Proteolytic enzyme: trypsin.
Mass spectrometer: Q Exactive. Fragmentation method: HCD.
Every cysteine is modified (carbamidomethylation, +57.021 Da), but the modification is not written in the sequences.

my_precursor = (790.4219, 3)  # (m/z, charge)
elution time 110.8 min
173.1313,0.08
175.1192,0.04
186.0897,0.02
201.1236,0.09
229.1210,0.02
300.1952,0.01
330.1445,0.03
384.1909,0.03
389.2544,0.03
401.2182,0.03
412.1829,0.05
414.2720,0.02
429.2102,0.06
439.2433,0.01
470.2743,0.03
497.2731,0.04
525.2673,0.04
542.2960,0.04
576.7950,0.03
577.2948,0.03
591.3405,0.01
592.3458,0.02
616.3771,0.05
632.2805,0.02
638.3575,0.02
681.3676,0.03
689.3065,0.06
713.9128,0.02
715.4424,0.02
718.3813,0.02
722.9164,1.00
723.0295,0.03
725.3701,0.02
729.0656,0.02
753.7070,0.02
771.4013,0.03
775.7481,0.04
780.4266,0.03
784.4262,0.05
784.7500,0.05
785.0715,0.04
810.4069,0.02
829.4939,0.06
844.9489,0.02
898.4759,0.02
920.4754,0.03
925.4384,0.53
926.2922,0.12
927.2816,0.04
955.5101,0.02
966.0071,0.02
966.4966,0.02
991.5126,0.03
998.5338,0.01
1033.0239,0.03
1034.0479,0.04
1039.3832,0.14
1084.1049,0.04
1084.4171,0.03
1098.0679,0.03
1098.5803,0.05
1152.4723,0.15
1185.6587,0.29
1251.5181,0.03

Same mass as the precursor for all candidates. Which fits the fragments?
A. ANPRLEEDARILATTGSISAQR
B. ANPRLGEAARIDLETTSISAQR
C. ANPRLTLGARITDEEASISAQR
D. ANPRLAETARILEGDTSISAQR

Option A.

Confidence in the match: very high
Fragment annotation:
- 722.9164: y14 2+
- 925.4384: b8
- 201.1236: SI internal
- 784.7500: prec-NH3 3+
- 784.4262: prec-H2O 3+
- 175.1192: y1
- 1034.0479: b20 2+
- 1098.0679: b21 2+
- 577.2948: b10 2+ 13C
- 576.7950: b10 2+
- 780.4266: y15 2+
- 681.3676: b6
- 991.5126: y10
- 401.2182: y8-H2O 2+
- 920.4754: y9
- 810.4069: b7
- 718.3813: y7
- 966.0071: y18 2+
- 898.4759: b17 2+
- 844.9489: y16 2+
- 186.0897: b2
- 713.9128: y14-H2O 2+
- 439.2433: b4
- 998.5338: b19 2+